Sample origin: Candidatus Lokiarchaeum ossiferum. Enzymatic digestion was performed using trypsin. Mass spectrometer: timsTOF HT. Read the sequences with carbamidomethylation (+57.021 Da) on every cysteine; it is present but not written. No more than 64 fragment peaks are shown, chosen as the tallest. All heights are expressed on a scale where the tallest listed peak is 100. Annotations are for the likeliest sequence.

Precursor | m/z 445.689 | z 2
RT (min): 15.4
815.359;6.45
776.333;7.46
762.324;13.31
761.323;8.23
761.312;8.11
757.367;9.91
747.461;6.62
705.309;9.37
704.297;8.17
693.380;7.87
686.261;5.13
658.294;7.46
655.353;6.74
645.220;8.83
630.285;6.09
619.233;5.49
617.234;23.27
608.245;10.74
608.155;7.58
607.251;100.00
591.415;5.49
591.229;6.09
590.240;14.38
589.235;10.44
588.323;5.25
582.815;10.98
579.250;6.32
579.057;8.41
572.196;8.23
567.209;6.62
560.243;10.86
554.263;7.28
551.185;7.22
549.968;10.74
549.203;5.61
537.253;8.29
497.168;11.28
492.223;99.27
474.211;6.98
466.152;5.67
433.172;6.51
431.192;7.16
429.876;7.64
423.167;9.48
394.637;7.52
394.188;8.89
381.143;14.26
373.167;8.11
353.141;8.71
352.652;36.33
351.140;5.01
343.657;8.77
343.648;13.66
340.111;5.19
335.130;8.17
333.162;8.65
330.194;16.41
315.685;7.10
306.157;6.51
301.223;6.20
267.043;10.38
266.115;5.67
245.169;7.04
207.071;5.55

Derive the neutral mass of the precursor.
889.363 Da, where the mass equals 2 times (m/z − 1.00728).

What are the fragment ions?
y5 607.251 | y4 492.223 | y6++ 352.652 | b4-H2O 381.143 | y6-H2O++ 343.648 | y5-H2O 589.235 | y7 761.323 | y6 704.297 | y4-H2O 474.211 | b6-H2O 567.209 | y2 306.157 | b3-H2O 266.115

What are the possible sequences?
1) EGPDGEMR | 99%